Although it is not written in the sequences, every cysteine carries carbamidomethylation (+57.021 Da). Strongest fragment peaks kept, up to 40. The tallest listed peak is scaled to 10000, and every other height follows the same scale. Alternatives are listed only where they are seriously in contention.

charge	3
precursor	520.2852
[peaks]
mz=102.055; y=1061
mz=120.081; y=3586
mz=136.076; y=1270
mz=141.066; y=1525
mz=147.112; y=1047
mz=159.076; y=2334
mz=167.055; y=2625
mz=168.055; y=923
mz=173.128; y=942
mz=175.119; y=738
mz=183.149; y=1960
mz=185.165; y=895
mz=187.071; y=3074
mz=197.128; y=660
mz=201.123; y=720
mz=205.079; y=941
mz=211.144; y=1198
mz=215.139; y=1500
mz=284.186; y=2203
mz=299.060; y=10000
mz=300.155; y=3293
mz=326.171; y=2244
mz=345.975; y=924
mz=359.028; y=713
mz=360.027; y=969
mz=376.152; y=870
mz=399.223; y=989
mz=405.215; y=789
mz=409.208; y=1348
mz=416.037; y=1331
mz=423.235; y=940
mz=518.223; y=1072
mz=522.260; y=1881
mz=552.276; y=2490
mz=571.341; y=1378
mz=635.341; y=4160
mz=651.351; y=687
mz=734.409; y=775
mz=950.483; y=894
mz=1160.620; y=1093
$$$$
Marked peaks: 102.055 [immonium E] | 147.112 [y1] | 159.076 [a2] | 187.071 [b2] | 300.155 [b3] | 326.171 [int PLD] | 376.152 [int LDM(ox)] | 399.223 [b4] | 522.260 [y4] | 571.341 [y5-CH4SO] | 635.341 [y5] | 734.409 [y6] | 950.483 [y8] | 1160.620 [y10]
Call: GELVPLDTVLDM(ox)IK [99%]
Calculated monoisotopic mass: 1557.8324 Da
Error: +0.9 ppm
Matched intensity: 37%
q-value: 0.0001
Protein match: Adenylate kinase isoenzyme 1 isoform X1 (ak1, A0AC58JIH8)
Taxon: Danio rerio
Order taken from the database: G1-E2, P5-L6, D7-T8, D11-I13

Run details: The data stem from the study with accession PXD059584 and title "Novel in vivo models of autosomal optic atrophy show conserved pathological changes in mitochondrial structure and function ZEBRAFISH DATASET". organism=Danio rerio. Experimental condition: material: larval heads. Digestion protease: trypsin. What were the spectra measured on? Q Exactive. Processing: isotope clusters collapsed and converted to charge 1; other peaks left as measured.